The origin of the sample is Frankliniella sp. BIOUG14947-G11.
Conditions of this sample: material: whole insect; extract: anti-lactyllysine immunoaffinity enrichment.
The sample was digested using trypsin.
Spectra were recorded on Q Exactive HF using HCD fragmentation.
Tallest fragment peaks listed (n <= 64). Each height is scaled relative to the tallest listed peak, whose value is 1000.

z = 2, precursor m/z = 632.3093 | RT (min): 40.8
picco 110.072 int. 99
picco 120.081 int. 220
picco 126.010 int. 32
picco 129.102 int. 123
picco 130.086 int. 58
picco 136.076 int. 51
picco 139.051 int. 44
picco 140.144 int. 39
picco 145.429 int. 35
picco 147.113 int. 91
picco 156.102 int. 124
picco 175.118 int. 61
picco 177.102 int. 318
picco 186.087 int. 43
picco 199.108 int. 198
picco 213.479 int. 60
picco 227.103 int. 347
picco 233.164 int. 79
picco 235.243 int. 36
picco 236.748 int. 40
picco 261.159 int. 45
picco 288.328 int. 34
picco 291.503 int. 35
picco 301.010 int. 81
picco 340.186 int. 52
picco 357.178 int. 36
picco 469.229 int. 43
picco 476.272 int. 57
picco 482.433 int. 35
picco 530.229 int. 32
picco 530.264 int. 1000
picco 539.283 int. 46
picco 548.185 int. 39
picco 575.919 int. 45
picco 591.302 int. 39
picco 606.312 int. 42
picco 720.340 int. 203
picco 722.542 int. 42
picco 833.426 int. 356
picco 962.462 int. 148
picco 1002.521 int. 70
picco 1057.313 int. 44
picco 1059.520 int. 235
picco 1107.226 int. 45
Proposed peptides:
1. GFPEIEDK[Lactyl]EK (confidence 0.90)
Modified residues: lactylation on K8
Bonds covered: 7 of 9
Order not shown by the fragments: G1-F2, K8-E9
Fragment annotation:
mz,ion
530.264,y8++
833.426,y6
227.103,internal-PE
177.102,a2
1059.520,y8
120.081,immonium F
720.340,y5
199.108,internal-PE-CO
962.462,y7
129.102,y1-H2O
147.113,y1
130.086,y1-NH3
476.272,y3
340.186,internal-PEI
469.229,internal-PEIE
591.302,y4